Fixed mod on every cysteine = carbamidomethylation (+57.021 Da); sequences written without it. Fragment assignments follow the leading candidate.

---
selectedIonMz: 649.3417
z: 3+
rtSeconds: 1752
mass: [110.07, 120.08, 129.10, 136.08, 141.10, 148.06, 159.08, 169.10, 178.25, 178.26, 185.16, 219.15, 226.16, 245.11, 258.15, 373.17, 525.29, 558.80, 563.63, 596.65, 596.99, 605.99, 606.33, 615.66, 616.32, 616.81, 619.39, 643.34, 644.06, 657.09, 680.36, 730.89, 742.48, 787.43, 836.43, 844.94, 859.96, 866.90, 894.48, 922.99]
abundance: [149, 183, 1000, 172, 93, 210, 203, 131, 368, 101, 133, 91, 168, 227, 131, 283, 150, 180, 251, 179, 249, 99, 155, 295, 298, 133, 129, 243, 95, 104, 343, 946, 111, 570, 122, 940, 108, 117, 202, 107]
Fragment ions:
y_1 +E	148.06
y_9++	558.80
y_11++ +KD	680.36
y_12++ +T	730.89
y_13++ +L	787.43
y_14++ +D	844.94
y_14+++	563.63
y_15++ +V	894.48
y_15+++	596.65
y_16++ +G	922.99
y_16+++	615.66
b_2 +TG	159.08
b_3 +V	258.15
b_4 +D	373.17
y_14-NH3++	836.43
prec-H2O+++	643.34
y_15+++ iso1	596.99
Assignment: TGVDLTKDNMALQRVRE (prob. 99%)
Formula: C80H140N26O28S | Monoisotopic mass: 1945.0051 Da | Share of listed intensity explained: 56% | Backbone bonds with an ion: 8 of 16 | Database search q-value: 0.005 | From protein: Stress-70 protein, mitochondrial (HSPA9, P38646) | Organism: Homo sapiens | Precursor neutral mass: 1945.003 Da

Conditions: Sample organism: Homo sapiens. Sample details: material: cell lysate affinity pull-down; extract: anti-HA pull-down. enzyme=Glu-C. Mass spectrometer Orbitrap Fusion Lumos, fragmentation HCD.